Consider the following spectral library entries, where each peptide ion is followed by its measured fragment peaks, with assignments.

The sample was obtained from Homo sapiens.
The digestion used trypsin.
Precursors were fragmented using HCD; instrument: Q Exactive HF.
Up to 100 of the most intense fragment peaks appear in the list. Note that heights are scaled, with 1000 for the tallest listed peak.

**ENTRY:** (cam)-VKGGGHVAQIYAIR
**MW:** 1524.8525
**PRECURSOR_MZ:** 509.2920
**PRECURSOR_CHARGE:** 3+
|mass/charge|intensity|annotation|
|---|---|---|
|110.0716|172|imm(H)|
|112.0876|20|imm(R-NH3)|
|116.0710|26||
|120.0811|33||
|129.1024|1000|a1|
|130.0653|29||
|130.0866|75||
|136.0758|200|imm(Y)|
|141.0658|31||
|141.1023|203||
|143.1179|44|internal VA-CO|
|147.1130|54||
|150.0665|20||
|158.0925|56|y1-NH3|
|159.0765|200||
|159.0918|70||
|167.0932|27|internal GH-CO|
|171.1124|36|internal VA|
|173.1285|354||
|175.1189|276|y1|
|185.0554|68||
|185.1283|22|internal AI|
|185.1651|26||
|186.1238|50|internal KG|
|187.1440|26||
|195.0883|22|internal GH|
|197.1284|21||
|200.1019|34|internal AQ|
|201.1232|146||
|209.1402|27|internal HV-CO|
|226.1190|23||
|228.1348|24||
|232.1405|118||
|237.1343|24|internal HV|
|240.1705|44||
|247.1071|23||
|252.1081|30|internal GGH|
|253.0937|29||
|255.1467|20||
|260.6542|23||
|265.1194|27||
|271.1767|41|y2-NH3|
|272.1595|107||
|274.1872|40||
|281.1359|126||
|283.1640|80||
|285.1915|25|b2|
|288.2035|29|y2|
|297.1613|93|b6++|
|309.1300|174|internal GGGH|
|332.7006|43||
|333.1913|42||
|342.2145|21|b3|
|346.6962|35|b7++|
|359.2400|51|y3|
|368.1970|20||
|373.2560|57||
|380.2042|89||
|382.2142|28|b8++|
|408.1979|106||
|409.2374|41||
|417.1242|71||
|432.2593|24||
|434.2003|34||
|437.2305|48||
|465.2195|34||
|479.2317|43||
|484.2935|28||
|496.2633|69||
|501.3151|133||
|522.3036|163|y4|
|535.2469|97||
|535.8086|36|y9++|
|548.2933|25||
|565.2473|39||
|565.3241|21|a6|
|593.3152|142|b6|
|600.3842|150||
|607.3027|31||
|621.3395|108|y12++|
|635.3884|136|y5|
|648.3307|179||
|676.3757|30|b13++|
|682.3419|51||
|685.3899|118|y13++|
|711.4084|21||
|731.3851|36||
|732.3853|37||
|746.4148|29|y6-NH3|
|747.4009|80||
|763.4451|199|y6|
|768.4484|23||
|786.4482|37||
|817.4576|30|y7-NH3|
|818.4357|283||
|830.4496|21||
|831.4531|29||
|834.4825|438|y7|
|845.4135|22||
|933.5494|159|y8|
//
ID confidence: probable, 85%